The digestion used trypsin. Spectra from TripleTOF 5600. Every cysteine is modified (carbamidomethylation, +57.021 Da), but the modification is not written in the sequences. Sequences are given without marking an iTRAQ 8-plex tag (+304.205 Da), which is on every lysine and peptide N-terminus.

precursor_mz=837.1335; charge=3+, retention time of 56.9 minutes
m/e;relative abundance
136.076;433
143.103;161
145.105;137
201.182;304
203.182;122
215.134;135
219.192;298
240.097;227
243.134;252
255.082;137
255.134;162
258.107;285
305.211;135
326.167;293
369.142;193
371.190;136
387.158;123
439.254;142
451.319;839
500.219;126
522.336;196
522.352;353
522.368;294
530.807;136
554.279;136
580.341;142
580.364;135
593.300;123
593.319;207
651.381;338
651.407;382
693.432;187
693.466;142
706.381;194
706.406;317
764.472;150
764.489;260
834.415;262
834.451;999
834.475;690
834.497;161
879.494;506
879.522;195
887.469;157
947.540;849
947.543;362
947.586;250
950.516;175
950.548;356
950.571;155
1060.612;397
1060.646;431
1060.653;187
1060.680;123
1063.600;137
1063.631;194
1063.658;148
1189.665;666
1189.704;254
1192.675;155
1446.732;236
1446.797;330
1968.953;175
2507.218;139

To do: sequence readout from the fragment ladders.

The neutral mass is 2508.379 Da for the 3+ precursor at m/z 837.1335.

y ions read from the C-terminal end; the starting point is water plus a proton (19.018):
y1 451.319: +432.301 = K(+304.21)
y2 522.352: +71.033 = A
y3 651.407: +129.055 = E
y4 764.489: +113.082 = L/I
y5 879.522: +115.033 = D
y6 950.548: +71.026 = A
y7 1063.631: +113.083 = L/I
y8 1192.675: +129.044 = E
What is left from the last y ion to MH+: 1316.71 = a gap of unknown composition

Starting from a proton (1.007), the b series reads from the N-terminus:
b 593.319: +592.312 = a gap that could be C(+57.02) + Q, after taking off the terminal +304.21
b 706.406: +113.087 = L/I
b 834.451: +128.045 = Q
b 947.543: +113.092 = L/I
b 1060.646: +113.103 = L/I
b 1446.797: +386.151 = a gap of unknown composition

The complement of y 1192.675 lies 257.07 from b 1060.646: a gap that could be C(+57.02) + P

Result: (592.312 Da)LQLL(257.07 Da)ELADLEAK, incomplete where a mass is shown. L = Leu or Ile.

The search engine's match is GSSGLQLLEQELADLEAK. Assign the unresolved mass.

592.312: (itraq8)-GSSG, 592.312 by calculation
257.07: EQ, 257.101 by calculation
Whole peptide: calculated 2508.390 Da, measured 2508.379.

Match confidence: high, 99%
Peak labels: 451.319 y1, 522.352 y2, 651.407 y3, 764.489 y4, 879.522 y5, 950.548 y6, 1063.631 y7, 1192.675 y8, 593.319 b4, 706.406 b5, 834.451 b6, 947.543 b7, 1060.646 b8, 1189.665 b9, 1446.797 b11, 371.190 internal LEQ, 305.211 cleaved tag